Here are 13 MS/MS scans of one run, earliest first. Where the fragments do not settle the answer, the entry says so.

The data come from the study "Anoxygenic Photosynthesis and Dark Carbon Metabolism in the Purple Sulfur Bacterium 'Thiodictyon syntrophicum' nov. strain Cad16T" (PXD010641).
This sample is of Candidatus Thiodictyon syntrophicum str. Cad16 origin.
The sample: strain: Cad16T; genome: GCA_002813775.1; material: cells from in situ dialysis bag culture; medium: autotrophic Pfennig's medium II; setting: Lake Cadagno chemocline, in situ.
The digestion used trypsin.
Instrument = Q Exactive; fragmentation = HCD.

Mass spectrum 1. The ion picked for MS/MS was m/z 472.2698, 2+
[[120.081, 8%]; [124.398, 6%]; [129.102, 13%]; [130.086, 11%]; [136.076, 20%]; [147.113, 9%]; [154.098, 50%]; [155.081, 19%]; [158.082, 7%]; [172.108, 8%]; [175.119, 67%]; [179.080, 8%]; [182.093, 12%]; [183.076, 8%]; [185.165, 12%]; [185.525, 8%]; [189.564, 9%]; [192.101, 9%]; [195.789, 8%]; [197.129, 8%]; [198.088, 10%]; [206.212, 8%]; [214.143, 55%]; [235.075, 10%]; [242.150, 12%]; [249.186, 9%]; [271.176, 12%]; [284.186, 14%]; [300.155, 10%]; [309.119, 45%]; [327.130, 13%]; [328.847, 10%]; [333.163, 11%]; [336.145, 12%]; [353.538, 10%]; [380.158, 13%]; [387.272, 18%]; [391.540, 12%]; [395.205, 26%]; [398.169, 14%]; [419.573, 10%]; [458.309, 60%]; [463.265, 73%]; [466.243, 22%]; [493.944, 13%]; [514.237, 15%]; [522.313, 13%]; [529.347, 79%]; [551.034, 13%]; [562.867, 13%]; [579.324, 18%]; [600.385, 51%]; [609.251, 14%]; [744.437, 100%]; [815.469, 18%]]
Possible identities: {"QAGSAAAVLR": "99%"}
Error: +0.4 ppm; Explained intensity: 48%; Bonds covered: 7 of 9; Order taken from the database: G3-S4, V8-L9
Peak annotations: 172.11: a2 | 175.12: y1 | 182.09: b2-H2O | 183.08: b2-NH3 | 242.15: AAV internal | 271.18: y2-NH3 | 327.13: b4-NH3 | 387.27: y3 | 398.17: b5-NH3 | 458.31: y4 | 463.27: prec-H2O(2+) | 529.35: y5 | 600.39: y6 | 744.44: y8 | 815.47: y9

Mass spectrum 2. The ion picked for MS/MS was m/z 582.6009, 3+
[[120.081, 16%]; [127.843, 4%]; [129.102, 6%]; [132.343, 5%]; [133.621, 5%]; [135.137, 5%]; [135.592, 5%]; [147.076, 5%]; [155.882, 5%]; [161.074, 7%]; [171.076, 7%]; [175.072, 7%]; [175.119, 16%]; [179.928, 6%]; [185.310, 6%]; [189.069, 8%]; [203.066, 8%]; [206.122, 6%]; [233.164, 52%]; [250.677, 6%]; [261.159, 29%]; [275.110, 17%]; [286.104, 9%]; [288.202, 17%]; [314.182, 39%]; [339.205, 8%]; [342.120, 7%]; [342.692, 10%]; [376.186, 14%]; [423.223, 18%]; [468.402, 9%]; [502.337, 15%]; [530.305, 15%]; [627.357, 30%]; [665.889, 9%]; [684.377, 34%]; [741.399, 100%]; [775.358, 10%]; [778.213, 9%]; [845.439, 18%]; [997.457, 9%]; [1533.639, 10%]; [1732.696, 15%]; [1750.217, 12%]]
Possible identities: {"GMENNTGSDVGGPNQIR": "90%"}
Error: +0.6 ppm; Explained intensity: 45%; Bonds covered: 7 of 16; Order taken from the database: G1-M2, E3-V10, N14-Q15
Peak annotations: 161.07: a2 | 175.07: SD-CO internal | 175.12: y1 | 189.07: b2 | 203.07: SD internal | 288.20: y2 | 314.18: y5(2+) | 342.69: y6(2+) | 530.31: y4 | 627.36: y5 | 684.38: y6 | 741.40: y7

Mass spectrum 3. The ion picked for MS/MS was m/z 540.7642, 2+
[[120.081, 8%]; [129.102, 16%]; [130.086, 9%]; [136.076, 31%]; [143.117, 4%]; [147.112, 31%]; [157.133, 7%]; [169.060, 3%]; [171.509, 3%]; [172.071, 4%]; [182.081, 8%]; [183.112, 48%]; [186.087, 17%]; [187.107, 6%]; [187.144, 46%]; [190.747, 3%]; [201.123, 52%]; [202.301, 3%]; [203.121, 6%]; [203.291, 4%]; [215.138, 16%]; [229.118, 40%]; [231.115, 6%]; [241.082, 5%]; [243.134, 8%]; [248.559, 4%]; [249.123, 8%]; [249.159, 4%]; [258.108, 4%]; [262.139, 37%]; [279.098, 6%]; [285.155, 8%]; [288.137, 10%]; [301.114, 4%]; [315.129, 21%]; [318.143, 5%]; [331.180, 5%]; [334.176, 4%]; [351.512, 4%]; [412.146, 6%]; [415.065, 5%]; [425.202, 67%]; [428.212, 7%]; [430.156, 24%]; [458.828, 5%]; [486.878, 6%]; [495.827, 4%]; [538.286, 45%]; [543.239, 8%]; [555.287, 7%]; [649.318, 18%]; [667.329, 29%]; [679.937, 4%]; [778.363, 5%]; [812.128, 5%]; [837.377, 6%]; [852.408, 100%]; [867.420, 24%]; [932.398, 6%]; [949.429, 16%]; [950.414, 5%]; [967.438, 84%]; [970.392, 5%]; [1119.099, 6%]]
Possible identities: {"LDGQEIYDK": "99%"}
Error: +0.3 ppm; Explained intensity: 70%; Bonds covered: 7 of 8; Order taken from the database: G3-Q4
Peak annotations: 129.10: y1-H2O | 130.09: y1-NH3 | 136.08: imm(Y) | 147.11: y1 | 186.09: GQ internal | 201.12: a2 | 215.14: EI-CO internal | 229.12: b2 | 243.13: EI internal | 258.11: QE internal | 262.14: y2 | 279.10: YD internal | 301.11: DGQ internal | 315.13: GQE internal | 425.20: y3 | 428.21: GQEI internal | 430.16: DGQE internal | 538.29: y4 | 543.24: b5 | 649.32: y5-H2O | 667.33: y5 | 778.36: y6-NH3 | 852.41: y7 | 949.43: y8-H2O | 950.41: y8-NH3 | 967.44: y8

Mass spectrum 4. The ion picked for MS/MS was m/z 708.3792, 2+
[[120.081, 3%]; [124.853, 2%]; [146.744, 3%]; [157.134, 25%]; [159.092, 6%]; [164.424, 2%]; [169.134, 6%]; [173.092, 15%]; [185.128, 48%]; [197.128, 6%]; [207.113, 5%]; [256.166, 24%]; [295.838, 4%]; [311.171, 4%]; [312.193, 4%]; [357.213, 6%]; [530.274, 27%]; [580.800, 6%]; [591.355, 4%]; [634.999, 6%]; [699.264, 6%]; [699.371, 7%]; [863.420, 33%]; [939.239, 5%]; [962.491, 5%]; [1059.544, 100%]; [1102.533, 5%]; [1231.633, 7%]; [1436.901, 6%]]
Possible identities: {"ALATPVSSNTAVER": "90%"}
Error: +1.6 ppm; Explained intensity: 83%; Bonds covered: 5 of 13; Order taken from the database: A1-L2, S7-R14
Peak annotations: 157.13: a2 | 169.13: PV-CO internal | 173.09: AT internal | 185.13: b2 | 197.13: PV internal | 256.17: b3 | 357.21: b4 | 530.27: y10(2+) | 580.80: y11(2+) | 699.37: prec-H2O(2+) | 863.42: y8 | 962.49: y9 | 1059.54: y10 | 1231.63: y12

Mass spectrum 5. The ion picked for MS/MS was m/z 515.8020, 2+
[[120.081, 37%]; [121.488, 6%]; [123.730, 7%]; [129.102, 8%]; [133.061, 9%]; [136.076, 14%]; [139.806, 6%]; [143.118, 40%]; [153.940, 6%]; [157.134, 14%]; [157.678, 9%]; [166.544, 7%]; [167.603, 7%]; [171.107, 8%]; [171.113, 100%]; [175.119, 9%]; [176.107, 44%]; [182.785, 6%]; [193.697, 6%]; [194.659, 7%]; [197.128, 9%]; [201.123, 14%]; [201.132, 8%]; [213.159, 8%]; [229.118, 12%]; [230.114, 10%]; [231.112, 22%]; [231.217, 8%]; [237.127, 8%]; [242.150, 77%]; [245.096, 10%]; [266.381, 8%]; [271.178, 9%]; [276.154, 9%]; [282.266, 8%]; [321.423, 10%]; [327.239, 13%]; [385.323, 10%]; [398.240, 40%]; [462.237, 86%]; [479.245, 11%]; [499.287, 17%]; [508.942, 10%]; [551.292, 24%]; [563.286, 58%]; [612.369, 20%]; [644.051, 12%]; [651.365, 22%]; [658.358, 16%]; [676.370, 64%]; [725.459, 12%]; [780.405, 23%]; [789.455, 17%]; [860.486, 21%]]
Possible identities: {"VAALLTPM(ox)AK": "99%"}
Error: +0.2 ppm; Explained intensity: 57%; Bonds covered: 5 of 9; Order taken from the database: V1-A2, P7-K10
Peak annotations: 129.10: y1-H2O | 143.12: a2 | 171.11: b2 | 201.12: y2-NH3 | 242.15: b3 | 245.10: PM(ox) internal | 398.24: y4-CH4SO | 462.24: y4 | 499.29: y5-CH4SO | 563.29: y5 | 612.37: y6-CH4SO | 658.36: y6-H2O | 676.37: y6 | 725.46: y7-CH4SO | 789.46: y7 | 860.49: y8

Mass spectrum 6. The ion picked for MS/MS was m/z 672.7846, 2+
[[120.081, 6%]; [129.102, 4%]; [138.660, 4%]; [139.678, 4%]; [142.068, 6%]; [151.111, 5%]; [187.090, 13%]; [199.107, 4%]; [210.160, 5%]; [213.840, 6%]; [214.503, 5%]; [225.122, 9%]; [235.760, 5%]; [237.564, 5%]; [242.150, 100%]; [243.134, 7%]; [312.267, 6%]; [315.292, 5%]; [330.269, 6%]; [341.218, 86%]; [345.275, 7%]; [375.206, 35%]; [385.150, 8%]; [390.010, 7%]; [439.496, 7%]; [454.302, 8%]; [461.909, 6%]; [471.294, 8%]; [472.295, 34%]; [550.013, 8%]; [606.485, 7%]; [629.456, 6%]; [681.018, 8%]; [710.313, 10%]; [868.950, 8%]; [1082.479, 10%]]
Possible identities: {"MMSGVEGYDPMK": "90%"}
Error: -1.0 ppm; Explained intensity: 12%; Bonds covered: 3 of 11; Order taken from the database: S3-E6, G7-D9, P10-K12
Peak annotations: 129.10: y1-H2O | 375.21: y3 | 710.31: y6 | 1082.48: y10

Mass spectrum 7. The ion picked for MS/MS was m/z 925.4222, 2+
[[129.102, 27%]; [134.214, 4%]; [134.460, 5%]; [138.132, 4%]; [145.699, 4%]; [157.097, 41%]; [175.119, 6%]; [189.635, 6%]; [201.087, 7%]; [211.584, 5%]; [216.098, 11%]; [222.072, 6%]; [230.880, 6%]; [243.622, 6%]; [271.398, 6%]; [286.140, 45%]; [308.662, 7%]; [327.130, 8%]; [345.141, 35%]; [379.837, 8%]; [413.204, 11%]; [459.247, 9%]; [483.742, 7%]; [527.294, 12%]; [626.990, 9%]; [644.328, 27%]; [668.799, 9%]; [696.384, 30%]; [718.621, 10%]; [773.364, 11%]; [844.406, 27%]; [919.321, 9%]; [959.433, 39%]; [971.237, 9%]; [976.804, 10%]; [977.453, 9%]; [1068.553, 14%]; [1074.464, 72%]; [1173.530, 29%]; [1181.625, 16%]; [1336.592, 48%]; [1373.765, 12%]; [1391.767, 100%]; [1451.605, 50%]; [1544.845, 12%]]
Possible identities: {"GVEIDYVDDAEGGAHFR": "99%"}
Error: +1.1 ppm; Explained intensity: 53%; Bonds covered: 12 of 16; Order taken from the database: G1-V2, G12-A14, H15-F16
Peak annotations: 129.10: a2 | 157.10: b2 | 175.12: y1 | 201.09: AE internal | 286.14: b3 | 459.25: y3 | 644.33: y6 | 668.80: y12(2+) | 773.36: y7 | 844.41: y8 | 959.43: y9 | 1074.46: y10 | 1173.53: y11 | 1336.59: y12 | 1451.61: y13

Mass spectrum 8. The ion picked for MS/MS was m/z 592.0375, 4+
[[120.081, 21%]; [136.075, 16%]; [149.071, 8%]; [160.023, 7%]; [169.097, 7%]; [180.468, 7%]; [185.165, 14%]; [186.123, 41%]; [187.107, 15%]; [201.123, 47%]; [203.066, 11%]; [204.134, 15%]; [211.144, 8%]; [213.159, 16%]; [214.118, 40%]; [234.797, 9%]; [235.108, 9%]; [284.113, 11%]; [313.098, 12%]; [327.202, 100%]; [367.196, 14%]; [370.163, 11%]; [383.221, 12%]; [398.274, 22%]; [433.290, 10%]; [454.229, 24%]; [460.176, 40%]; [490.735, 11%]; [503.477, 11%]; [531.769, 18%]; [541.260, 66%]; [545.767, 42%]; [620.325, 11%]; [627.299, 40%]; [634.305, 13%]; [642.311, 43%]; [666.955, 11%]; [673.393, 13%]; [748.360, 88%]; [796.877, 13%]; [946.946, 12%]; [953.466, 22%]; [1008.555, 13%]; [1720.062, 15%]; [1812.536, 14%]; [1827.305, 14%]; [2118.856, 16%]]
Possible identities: {"DLNLREPDHYLEIDTSSYGK": "90%"}
Error: -1.0 ppm; Explained intensity: 47%; Bonds covered: 9 of 19; Order taken from the database: D1-D8, L11-E12, I13-D14, G19-K20
Peak annotations: 136.08: imm(Y) | 186.12: y2-H2O | 187.11: y2-NH3 | 201.12: a2 | 204.13: y2 | 367.20: y3 | 370.16: y7-H2O(2+) | 454.23: y4 | 541.26: y5 | 545.77: b9(2+) | 627.30: b10(2+) | 642.31: y6 | 748.36: b12(2+) | 953.47: b8

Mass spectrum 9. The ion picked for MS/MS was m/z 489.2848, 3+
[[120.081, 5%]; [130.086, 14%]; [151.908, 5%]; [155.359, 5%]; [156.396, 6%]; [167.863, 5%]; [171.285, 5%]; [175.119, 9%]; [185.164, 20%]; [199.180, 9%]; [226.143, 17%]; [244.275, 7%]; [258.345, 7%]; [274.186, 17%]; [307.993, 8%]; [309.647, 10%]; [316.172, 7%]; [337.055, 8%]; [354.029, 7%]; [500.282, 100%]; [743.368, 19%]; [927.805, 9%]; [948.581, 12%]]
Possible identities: {"VILIGNLGADPEVR": "90%"}
Error: +1.7 ppm; Explained intensity: 53%; Bonds covered: 4 of 13; Order taken from the database: V1-L7, G8-D10, P11-E12
Peak annotations: 175.12: y1 | 185.16: a2 | 274.19: y2 | 500.28: y4 | 743.37: y7

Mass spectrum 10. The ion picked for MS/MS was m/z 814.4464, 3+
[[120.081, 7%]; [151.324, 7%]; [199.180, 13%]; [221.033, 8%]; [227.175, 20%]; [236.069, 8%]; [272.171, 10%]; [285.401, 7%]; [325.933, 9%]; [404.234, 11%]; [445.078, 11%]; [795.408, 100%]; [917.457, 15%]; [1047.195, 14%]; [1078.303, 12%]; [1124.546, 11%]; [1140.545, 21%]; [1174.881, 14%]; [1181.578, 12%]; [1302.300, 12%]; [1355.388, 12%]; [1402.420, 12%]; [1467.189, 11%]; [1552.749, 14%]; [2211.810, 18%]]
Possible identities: {"LLVAIVGGEPGPVVDMTAAEHLPR": "60%", "other": "40%"}
Peak annotations: 199.18: a2 | 227.18: b2 | 272.17: y2 | 795.41: y15(2+) | 1140.55: y10

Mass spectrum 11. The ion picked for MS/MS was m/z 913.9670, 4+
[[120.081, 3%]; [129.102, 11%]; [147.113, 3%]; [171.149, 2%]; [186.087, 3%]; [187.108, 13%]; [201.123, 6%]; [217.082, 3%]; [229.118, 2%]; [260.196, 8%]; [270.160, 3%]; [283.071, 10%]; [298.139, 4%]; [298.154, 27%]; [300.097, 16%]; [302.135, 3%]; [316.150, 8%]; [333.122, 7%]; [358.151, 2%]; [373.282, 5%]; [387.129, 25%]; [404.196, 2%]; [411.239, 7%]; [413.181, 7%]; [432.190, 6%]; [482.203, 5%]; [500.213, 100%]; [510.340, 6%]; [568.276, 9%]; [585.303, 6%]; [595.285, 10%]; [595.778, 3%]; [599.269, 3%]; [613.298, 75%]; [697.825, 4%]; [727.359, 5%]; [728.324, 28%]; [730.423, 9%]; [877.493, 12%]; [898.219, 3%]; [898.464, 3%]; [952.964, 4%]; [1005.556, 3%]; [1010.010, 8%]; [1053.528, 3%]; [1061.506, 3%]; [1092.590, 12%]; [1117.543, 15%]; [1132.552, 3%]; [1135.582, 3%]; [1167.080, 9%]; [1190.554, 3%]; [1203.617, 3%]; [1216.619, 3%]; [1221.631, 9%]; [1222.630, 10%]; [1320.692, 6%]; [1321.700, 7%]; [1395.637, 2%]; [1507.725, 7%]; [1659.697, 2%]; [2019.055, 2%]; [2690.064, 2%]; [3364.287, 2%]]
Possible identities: {"GQM(ox)VKPFEDAAFGLKPGDLSEVVESQFGYHIIK": "99%"}
Error: +2.9 ppm; Explained intensity: 32%; Bonds covered: 18 of 32; Order taken from the database: G1-Q2, K5-A11, F12-G13, K15-D18, L19-E21, G28-Y29
Peak annotations: 120.08: imm(F) | 129.10: y1-H2O | 147.11: y1 | 186.09: b2 | 260.20: y2 | 298.14: DLS-H2O internal | 316.15: DLS internal | 333.12: b3 | 358.15: GYH internal | 373.28: y3 | 404.20: a4 | 432.19: b4 | 510.34: y4 | 595.78: b11(2+) | 599.27: PGDLSE internal | 697.83: b13(2+) | 730.42: y6 | 877.49: y7 | 952.96: b18(2+) | 1005.56: y8 | 1092.59: y9 | 1117.54: b21(2+) | 1167.08: b22(2+) | 1190.55: b11 | 1203.62: y10-H2O | 1216.62: b23(2+) | 1221.63: y10 | 1222.63: y10+i | 1320.69: y11 | 1321.70: y11+i | 1507.73: b14

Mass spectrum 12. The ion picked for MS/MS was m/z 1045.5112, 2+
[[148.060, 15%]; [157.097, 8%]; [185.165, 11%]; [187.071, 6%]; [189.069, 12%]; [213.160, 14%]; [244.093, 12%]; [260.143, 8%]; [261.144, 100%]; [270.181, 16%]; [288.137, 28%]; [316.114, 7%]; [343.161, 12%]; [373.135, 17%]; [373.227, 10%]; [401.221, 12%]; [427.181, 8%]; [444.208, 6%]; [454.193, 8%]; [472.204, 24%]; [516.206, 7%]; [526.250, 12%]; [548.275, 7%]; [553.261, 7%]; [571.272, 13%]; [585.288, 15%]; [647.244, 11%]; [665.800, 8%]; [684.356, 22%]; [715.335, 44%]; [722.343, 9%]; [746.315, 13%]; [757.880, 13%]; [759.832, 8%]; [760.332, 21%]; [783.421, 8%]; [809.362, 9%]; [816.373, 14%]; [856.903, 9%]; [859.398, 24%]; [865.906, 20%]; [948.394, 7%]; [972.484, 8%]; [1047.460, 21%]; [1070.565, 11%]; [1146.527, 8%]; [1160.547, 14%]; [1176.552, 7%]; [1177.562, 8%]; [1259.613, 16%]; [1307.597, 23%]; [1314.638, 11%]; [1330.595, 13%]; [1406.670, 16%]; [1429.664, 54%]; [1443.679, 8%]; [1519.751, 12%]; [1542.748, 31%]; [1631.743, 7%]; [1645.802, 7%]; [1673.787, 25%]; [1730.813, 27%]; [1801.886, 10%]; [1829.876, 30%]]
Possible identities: {"VGGEEVLVMREDDIMGVIE": "99%"}
Error: +0.3 ppm; Explained intensity: 72%; Bonds covered: 15 of 18; Order taken from the database: V1-G2, G3-E4, E11-D12
Peak annotations: 148.06: y1 | 157.10: b2 | 185.17: VL-CO internal | 187.07: GE internal | 189.07: MG internal | 213.16: VL internal | 244.09: GGE internal | 261.14: y2 | 270.18: GVI internal | 288.14: MGV internal | 316.11: GEE internal | 343.16: b4 | 373.14: GGEE internal | 401.22: IMGV internal | 444.21: a5 | 454.19: b5-H2O | 472.20: b5 | 516.21: REDD internal | 548.28: y5 | 553.26: b6-H2O | 571.27: b6 | 684.36: b7 | 715.34: b13(2+) | 783.42: b8 | 856.90: b16-H2O(2+) | 865.91: b16(2+) | 1070.57: b10 | 1176.55: y10 | 1177.56: y10+i | 1307.60: y11 | 1314.64: b12 | 1406.67: y12 | 1429.66: b13 | 1519.75: y13 | 1542.75: b14 | 1645.80: a15 | 1673.79: b15 | 1730.81: b16 | 1801.89: a17 | 1829.88: b17

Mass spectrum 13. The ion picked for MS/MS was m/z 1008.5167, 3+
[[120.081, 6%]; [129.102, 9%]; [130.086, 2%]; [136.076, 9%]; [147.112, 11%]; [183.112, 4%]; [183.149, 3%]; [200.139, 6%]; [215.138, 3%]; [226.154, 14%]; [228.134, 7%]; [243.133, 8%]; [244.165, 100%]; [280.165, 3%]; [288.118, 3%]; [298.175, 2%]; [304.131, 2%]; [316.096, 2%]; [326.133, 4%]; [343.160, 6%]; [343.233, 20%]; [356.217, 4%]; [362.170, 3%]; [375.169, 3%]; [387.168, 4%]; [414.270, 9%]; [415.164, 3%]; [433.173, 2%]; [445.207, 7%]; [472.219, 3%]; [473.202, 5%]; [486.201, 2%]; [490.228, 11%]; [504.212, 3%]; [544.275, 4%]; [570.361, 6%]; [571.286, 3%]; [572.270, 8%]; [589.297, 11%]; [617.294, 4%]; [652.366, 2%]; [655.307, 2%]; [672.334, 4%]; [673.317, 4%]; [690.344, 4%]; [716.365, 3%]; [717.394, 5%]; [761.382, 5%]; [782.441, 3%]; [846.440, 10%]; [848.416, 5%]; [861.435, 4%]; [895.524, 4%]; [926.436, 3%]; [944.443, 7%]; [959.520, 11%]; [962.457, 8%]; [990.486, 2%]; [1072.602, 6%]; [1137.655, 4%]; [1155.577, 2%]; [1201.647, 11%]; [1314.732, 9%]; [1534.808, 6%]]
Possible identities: {"QVDFVTASNPLSTEGYIEIIEM(ox)GVAVPK": "99%"}
Error: +2.4 ppm; Explained intensity: 88%; Bonds covered: 20 of 27; Order taken from the database: Q1-V2, P10-E14, G15-Y16, G23-V24
Peak annotations: 120.08: imm(F) | 129.10: y1-H2O | 130.09: y1-NH3 | 136.08: imm(Y) | 147.11: y1 | 200.14: a2 | 215.14: IE-CO internal | 226.15: y2-H2O | 228.13: b2 | 243.13: IE internal | 244.17: y2 | 280.17: PLS-H2O internal | 288.12: TEG internal | 298.18: PLS internal | 304.13: M(ox)GV internal | 326.13: b3-NH3 | 343.16: b3 | 343.23: y3 | 356.22: IEI internal | 362.17: VDF internal | 375.17: M(ox)GVA internal | 414.27: y4 | 433.17: EM(ox)GV internal | 472.22: b4-H2O | 473.20: b4-NH3 | 490.23: b4 | 570.36: y6 | 571.29: b5-H2O | 572.27: b5-NH3 | 589.30: b5 | 672.33: b6-H2O | 673.32: b6-NH3 | 690.34: b6 | 717.39: y7 | 761.38: b7 | 782.44: y8-CH4SO | 846.44: y8 | 848.42: b8 | 895.52: y9-CH4SO | 944.44: b9-H2O | 959.52: y9 | 962.46: b9 | 1072.60: y10 | 1137.66: y11-CH4SO | 1201.65: y11 | 1314.73: y12 | 1534.81: y14